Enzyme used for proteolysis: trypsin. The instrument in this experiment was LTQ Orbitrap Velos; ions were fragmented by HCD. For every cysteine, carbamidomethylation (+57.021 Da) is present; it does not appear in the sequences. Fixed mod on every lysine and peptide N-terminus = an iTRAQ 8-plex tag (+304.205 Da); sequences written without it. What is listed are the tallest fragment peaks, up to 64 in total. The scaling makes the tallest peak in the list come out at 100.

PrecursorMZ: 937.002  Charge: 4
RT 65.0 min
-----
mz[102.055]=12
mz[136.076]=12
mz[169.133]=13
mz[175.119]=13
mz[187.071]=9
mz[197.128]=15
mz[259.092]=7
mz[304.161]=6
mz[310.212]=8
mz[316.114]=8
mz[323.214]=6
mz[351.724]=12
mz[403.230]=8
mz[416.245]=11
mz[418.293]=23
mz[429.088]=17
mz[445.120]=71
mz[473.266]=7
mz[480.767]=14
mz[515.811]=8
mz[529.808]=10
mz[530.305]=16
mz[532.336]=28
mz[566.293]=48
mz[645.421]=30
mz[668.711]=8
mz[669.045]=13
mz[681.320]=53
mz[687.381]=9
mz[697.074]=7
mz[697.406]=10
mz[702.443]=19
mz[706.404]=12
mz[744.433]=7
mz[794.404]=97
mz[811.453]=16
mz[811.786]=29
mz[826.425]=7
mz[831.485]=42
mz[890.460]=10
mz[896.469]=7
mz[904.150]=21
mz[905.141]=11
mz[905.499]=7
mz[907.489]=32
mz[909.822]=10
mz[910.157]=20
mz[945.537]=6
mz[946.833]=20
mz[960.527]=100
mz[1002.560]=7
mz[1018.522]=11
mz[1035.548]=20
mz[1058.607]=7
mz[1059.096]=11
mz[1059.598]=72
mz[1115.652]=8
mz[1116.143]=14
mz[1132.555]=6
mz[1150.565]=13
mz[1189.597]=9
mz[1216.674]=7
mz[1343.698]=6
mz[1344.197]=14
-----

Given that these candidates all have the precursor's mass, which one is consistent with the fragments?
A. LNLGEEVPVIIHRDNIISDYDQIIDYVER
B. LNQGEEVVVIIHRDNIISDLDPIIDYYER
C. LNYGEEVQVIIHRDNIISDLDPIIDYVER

A
Count of matched b and y ions: 28 for A, 4 for B and 10 for C.

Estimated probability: 99%
Explained peaks: imm. E 102.06, imm. Y 136.08, internal-VP-CO 169.13, y1 175.12, internal-GE 187.07, internal-VP 197.13, internal-EE 259.09, y2 304.16, internal-PVI 310.21, internal-GEE 316.11, y3 403.23, b1 418.29, b2 532.34, y4 566.29, b3 645.42, b15^3 668.71, b15^3 iso1 669.05, y5 681.32, b4 702.44, b16^3 706.40, y6 794.40, b19^3 811.45, b19^3 iso1 811.79, b5 831.49, y7-NH3 890.46, b21^3 904.15, y7 907.49, b14^2 945.54, b22^3 946.83, b6 960.53, b15^2 1002.56, y8-NH3 1018.52, y8 1035.55, b16^2 1059.10, b7 1059.60, b17^2 1115.65, b17^2 iso1 1116.14, y18^2 1132.56, y9 1150.57, b19^2 1216.67, y22^2 1343.70, y22^2 iso1 1344.20